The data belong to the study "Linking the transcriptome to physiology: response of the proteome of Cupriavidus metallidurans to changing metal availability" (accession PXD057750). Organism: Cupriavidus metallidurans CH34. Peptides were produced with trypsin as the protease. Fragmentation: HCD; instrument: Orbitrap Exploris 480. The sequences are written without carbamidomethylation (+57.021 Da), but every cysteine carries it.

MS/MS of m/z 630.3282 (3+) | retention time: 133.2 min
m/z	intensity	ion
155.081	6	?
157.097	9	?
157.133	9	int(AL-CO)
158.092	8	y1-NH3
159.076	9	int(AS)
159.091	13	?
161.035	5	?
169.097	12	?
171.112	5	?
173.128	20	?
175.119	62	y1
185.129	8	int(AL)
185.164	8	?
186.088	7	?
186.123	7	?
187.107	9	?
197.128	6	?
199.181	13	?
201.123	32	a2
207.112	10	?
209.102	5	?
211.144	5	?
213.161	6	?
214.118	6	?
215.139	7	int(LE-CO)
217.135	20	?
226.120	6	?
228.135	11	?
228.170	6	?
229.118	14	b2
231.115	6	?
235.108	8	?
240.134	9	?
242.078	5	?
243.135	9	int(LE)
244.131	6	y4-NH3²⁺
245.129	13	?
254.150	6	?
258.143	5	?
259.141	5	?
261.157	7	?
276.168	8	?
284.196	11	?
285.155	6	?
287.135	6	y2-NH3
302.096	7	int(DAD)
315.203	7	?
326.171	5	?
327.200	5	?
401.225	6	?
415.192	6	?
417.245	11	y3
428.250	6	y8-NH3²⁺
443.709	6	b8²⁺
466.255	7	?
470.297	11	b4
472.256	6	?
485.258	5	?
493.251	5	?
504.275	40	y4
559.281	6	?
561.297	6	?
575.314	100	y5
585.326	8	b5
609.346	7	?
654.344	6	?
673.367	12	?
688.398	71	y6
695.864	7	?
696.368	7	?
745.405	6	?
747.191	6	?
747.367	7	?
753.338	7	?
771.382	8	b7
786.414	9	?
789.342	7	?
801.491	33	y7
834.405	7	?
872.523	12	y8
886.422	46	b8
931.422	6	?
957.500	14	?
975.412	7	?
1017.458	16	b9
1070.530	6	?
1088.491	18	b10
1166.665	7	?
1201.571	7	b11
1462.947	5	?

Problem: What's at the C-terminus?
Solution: That is arginine (R).

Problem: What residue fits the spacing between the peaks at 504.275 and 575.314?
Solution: A residue mass of 71.037, that of alanine (A), matches the observed gap of 71.039.

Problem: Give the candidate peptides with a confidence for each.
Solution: DLKLDADDMALIASLER
Probability correct: 99%

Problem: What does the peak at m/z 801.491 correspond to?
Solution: The ion y7 accounts for m/z 801.491: the last 7 residues (LIASLER), charge 1+.

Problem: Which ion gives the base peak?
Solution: m/z 575.314 is y5: the last 5 residues (ASLER), charge 1+.

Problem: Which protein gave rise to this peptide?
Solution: 2,5-diketo-D-gluconate reductase B (dkgB, Q1LCA3), residues 236 to 252.

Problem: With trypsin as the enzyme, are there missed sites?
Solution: Yes, 1; the enzyme did not cut after K3.